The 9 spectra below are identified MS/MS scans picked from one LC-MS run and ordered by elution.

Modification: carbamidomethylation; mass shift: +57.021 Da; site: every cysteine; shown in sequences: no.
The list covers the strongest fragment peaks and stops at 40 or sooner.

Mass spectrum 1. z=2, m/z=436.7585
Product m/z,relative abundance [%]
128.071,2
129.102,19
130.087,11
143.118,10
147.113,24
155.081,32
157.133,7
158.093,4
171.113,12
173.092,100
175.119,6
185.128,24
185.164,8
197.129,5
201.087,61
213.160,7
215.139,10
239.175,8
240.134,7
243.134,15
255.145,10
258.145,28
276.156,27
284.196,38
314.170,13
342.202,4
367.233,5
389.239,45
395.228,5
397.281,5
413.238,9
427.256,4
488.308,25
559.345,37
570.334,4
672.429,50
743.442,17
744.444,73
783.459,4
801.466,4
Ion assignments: 147.113 is y(1) +K, 276.156 is y(2) +E, 389.239 is y(3) +L, 488.308 is y(4) +V, 559.345 is y(5) +A, 672.429 is y(6) +L, 801.466 is y(7) +E, 201.087 is b(2) +AE, 314.170 is b(3) +L, 129.102 is y(1)-H2O, 130.087 is y(1)-NH3, 258.145 is y(2)-H2O, 783.459 is y(7)-H2O, 173.092 is a(2), 143.118 is internal-AV-CO, 157.133 is internal-LA-CO, 171.113 is internal-AV, 185.128 is internal-LA, 185.164 is internal-VL-CO, 213.160 is internal-VL, 215.139 is internal-EL-CO, 243.134 is internal-EL, 284.196 is internal-LAV, 342.202 is internal-VLE, 397.281 is internal-LAVL, 413.238 is internal-ELAV
Top candidate: AELAVLEK, 99%
PTMs: none
Chemical formula: C39H69N9O13
Species: Escherichia coli
Residues the ladder does not order: none

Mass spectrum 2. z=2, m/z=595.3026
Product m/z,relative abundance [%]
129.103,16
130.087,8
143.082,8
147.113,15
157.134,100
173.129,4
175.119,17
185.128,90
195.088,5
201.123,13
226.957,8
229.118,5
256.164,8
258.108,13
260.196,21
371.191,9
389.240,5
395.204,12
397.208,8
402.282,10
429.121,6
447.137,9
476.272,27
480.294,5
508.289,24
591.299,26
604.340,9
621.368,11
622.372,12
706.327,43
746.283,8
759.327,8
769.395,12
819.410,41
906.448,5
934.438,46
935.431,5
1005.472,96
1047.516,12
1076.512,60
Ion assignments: 147.113 is y(1) +K, 260.196 is y(2) +L, 389.240 is y(3) +E, 476.272 is y(4) +S, 591.299 is y(5) +D, 706.327 is y(6) +D, 819.410 is y(7) +I, 934.438 is y(8) +D, 1005.472 is y(9) +A, 1076.512 is y(10) +A, 185.128 is b(2) +IA, 256.164 is b(3) +A, 371.191 is b(4) +D, 129.103 is y(1)-H2O, 130.087 is y(1)-NH3, 157.134 is a(2), 143.082 is internal-AA, 201.123 is internal-DI-CO, 229.118 is internal-DI, 258.108 is internal-AAD, 447.137 is internal-DDSE
Top candidate: IAADIDDSELK, 99%
PTMs: none
Chemical formula: C50H84N12O21
Species: Escherichia coli
Residues the ladder does not order: none

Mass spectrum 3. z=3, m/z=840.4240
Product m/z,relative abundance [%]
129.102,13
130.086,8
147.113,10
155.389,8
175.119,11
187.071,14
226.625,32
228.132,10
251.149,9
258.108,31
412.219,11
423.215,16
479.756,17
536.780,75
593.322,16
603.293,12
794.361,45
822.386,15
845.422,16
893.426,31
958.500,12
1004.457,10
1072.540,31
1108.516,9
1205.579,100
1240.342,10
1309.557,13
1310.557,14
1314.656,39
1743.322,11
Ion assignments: 147.113 is y(1) +K, 794.361 is y(7), 893.426 is y(8) +V, 1108.516 is y(10) +SQ, 1205.579 is y(11) +P, 603.293 is y(11)(2+), 251.149 is b(2) +LH, 845.422 is b(8), 423.215 is b(8)(2+), 958.500 is b(9) +L, 479.756 is b(9)(2+), 1072.540 is b(10) +N, 536.780 is b(10)(2+), 593.322 is b(11)(2+) +L, 1314.656 is b(12) +E, 129.102 is y(1)-H2O, 130.086 is y(1)-NH3, 1004.457 is y(9)-NH3, 228.132 is internal-LN, 412.219 is internal-PSQV
Top candidate: LHGAHTVELNLEPSQVGNEFAEK, 90%
PTMs: none
Chemical formula: C110H171N31O37
Species: Escherichia coli
Residues the ladder does not order: L1-H2, G3-E8, S14-Q15, G17-E22

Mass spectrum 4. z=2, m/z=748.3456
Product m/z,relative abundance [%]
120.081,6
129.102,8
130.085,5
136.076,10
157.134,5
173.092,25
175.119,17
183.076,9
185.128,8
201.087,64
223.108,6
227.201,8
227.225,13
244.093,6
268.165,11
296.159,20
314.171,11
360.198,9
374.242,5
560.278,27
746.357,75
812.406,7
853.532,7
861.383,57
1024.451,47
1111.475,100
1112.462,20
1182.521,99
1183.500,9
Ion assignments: 175.119 is y(1) +R, 360.198 is y(3) +NA, 560.278 is y(5) +AE, 746.357 is y(6) +W, 861.383 is y(7) +D, 1024.451 is y(8) +Y, 1111.475 is y(9) +S, 1182.521 is y(10) +A, 201.087 is b(2) +EA, 314.171 is b(3) +I, 183.076 is b(2)-H2O, 296.159 is b(3)-H2O, 173.092 is a(2), 157.134 is internal-AI-CO, 185.128 is internal-AI, 244.093 is internal-EN, 136.076 is imm Y
Top candidate: EAIASYDWAENAR, 99%
PTMs: none
Chemical formula: C65H94N18O23
Species: Escherichia coli
Residues the ladder does not order: E1-A2, A9-E10, N11-A12

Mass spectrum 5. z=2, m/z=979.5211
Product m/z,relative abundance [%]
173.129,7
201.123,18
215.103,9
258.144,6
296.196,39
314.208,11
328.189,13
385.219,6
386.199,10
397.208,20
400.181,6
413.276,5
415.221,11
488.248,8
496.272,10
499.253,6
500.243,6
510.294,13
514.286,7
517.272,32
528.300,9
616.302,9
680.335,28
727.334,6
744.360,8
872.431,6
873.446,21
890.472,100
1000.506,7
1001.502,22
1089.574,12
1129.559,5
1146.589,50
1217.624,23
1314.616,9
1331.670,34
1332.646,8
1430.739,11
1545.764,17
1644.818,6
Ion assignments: 517.272 is y(4), 680.335 is y(5) +Y, 890.472 is y(7) +PL, 1089.574 is y(9) +AQ, 1146.589 is y(10) +G, 1217.624 is y(11) +A, 1331.670 is y(12) +N, 1430.739 is y(13) +V, 1545.764 is y(14) +D, 1644.818 is y(15) +V, 201.123 is b(2) +LS, 314.208 is b(3) +I, 413.276 is b(4) +V, 528.300 is b(5) +D, 258.144 is y(2)-NH3, 385.219 is y(3)-H2O, 386.199 is y(3)-NH3, 500.243 is y(4)-NH3, 873.446 is y(7)-NH3, 1001.502 is y(8)-NH3, 1129.559 is y(10)-NH3, 296.196 is b(3)-H2O, 510.294 is b(5)-H2O, 173.129 is a(2), 215.103 is internal-VD, 328.189 is internal-IVD, 400.181 is internal-DVNA, 415.221 is internal-SIVD, 488.248 is internal-PLYN
Top candidate: LSIVDVNAGAQPLYNQQK, 99%
PTMs: none
Chemical formula: C86H140N24O28
Species: Escherichia coli
Residues the ladder does not order: L1-S2, A10-Q11, P12-L13, N15-K18

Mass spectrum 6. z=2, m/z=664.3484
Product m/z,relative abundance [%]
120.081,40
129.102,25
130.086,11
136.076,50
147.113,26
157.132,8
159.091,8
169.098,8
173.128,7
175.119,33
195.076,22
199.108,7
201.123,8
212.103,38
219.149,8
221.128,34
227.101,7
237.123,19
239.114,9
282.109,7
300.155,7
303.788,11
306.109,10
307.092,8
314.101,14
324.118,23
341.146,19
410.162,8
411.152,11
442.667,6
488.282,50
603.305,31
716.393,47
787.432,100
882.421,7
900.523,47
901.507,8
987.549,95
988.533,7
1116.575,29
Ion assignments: 175.119 is y(1) +R, 488.282 is y(4) +AIE, 603.305 is y(5) +D, 716.393 is y(6) +L, 787.432 is y(7) +A, 900.523 is y(8) +L, 987.549 is y(9) +S, 212.103 is b(2) +NP, 341.146 is b(3) +E, 195.076 is b(2)-NH3, 324.118 is b(3)-NH3, 410.162 is b(4)-H2O, 411.152 is b(4)-NH3, 173.128 is internal-SL-CO, 199.108 is internal-PE-CO, 201.123 is internal-SL, 227.101 is internal-PE, 300.155 is internal-ALD
Top candidate: NPESLALDAIER, 99%
PTMs: none
Chemical formula: C56H94N16O21
Species: Escherichia coli
Residues the ladder does not order: N1-P2, A9-E11

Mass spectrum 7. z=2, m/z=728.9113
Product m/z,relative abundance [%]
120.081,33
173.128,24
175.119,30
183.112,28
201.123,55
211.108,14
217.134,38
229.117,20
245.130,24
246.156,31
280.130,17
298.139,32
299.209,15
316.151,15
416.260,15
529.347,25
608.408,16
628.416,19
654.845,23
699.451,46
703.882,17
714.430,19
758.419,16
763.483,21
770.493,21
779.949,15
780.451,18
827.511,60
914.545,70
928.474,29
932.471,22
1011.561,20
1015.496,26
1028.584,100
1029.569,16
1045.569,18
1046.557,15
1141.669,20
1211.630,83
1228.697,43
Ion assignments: 175.119 is y(1) +R, 416.260 is y(4) +AGL, 529.347 is y(5) +L, 628.416 is y(6) +V, 699.451 is y(7) +A, 770.493 is y(8) +A, 827.511 is y(9) +G, 914.545 is y(10) +S, 1028.584 is y(11) +N, 1141.669 is y(12) +L, 1228.697 is y(13) +S, 229.117 is b(2) +EV, 316.151 is b(3) +S, 928.474 is b(10), 1011.561 is y(11)-NH3, 211.108 is b(2)-H2O, 298.139 is b(3)-H2O, 201.123 is a(2)
Top candidate: EVSLNSGAAVLAGLR, 99%
PTMs: none
Chemical formula: C62H109N19O21
Species: Escherichia coli
Residues the ladder does not order: E1-V2, A12-L14

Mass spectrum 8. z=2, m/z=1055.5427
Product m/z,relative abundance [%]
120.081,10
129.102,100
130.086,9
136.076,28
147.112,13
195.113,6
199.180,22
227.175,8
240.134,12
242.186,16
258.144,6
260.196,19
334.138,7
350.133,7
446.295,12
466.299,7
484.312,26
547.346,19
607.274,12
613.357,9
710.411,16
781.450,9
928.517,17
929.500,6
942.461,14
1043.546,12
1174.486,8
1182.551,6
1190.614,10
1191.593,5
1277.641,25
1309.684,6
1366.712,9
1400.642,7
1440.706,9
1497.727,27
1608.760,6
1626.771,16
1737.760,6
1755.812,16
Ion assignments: 147.112 is y(1) +K, 260.196 is y(2) +L, 446.295 is y(4) +SV, 547.346 is y(5) +T, 710.411 is y(6) +Y, 781.450 is y(7) +A, 928.517 is y(8) +F, 1043.546 is y(9) +D, 1190.614 is y(10) +F, 1277.641 is y(11) +S, 1440.706 is y(12) +Y, 1497.727 is y(13) +G, 1626.771 is y(14) +E, 1755.812 is y(15) +E, 942.461 is y(16)(2+) +K, 227.175 is b(2) +LL, 484.312 is b(4) +KE, 613.357 is b(5) +E, 1182.551 is b(10), 129.102 is y(1)-H2O, 130.086 is y(1)-NH3, 242.186 is y(2)-H2O, 1608.760 is y(14)-H2O, 466.299 is b(4)-H2O, 199.180 is a(2), 240.134 is internal-KE-H2O, 258.144 is internal-KE, 334.138 is internal-DFA, 350.133 is internal-EGY, 120.081 is imm F, 136.076 is imm Y
Top candidate: LLKEEGYSFDFAYTSVLK, 99%
PTMs: none
Chemical formula: C100H148N20O30
Species: Escherichia coli
Residues the ladder does not order: S15-V16

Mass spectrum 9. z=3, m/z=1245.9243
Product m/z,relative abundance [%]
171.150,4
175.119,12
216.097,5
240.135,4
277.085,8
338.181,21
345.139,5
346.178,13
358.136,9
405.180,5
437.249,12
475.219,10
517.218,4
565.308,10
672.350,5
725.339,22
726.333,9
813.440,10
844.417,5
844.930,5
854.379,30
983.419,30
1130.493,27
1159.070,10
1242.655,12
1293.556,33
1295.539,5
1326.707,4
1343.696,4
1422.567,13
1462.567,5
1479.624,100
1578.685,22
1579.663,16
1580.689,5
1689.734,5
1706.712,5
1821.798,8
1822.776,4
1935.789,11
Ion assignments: 175.119 is y(1) +R, 338.181 is y(2) +Y, 437.249 is y(3) +V, 565.308 is y(4) +Q, 725.339 is y(5) +C, 854.379 is y(6) +E, 983.419 is y(7) +E, 1130.493 is y(8) +F, 1293.556 is y(9) +Y, 1479.624 is y(11) +GE, 1578.685 is y(12) +V, 1821.798 is y(14) +DQ, 1935.789 is y(15) +N, 346.178 is b(3) +VVM(+15.99), 475.219 is b(4) +E, 813.440 is b(7) +KPL, 1242.655 is b(12), 844.417 is b(16)(2+), 1462.567 is y(11)-NH3, 1689.734 is y(13)-NH3, 1326.707 is b(13)-NH3, 171.150 is a(2), 216.097 is internal-SQ, 277.085 is internal-M(+15.99)E, 345.139 is internal-SQE, 358.136 is internal-NDQ, 405.180 is internal-M(+15.99)EK
Top candidate: VVM(+15.99)EKPLGTSLATSQEINDQVGEYFEECQVYR, 99%
PTMs: oxidation on M3
Chemical formula: C161H251N41O57S2
Species: Escherichia coli
Residues the ladder does not order: V1-M3, K5-L7, G8-A12, T13-E16, D19-Q20, G22-E23

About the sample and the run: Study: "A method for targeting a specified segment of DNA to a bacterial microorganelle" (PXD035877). Sample from Escherichia coli. Conditions of this sample: strain: JW0336 (Keio collection, lacI deletion); material: affinity-purified Pdu microcompartments; treatment: L-arabinose induction; dose: 0.4% L-arabinose; time: 1 h induction; medium: M9 minimal medium with 0.2% glucose; extract: SDS-PAGE gel band tryptic digest; method: nanoLC C18, solariX XR FT-ICR, HCD MS/MS. Digestion was done with trypsin. Frag. method: HCD.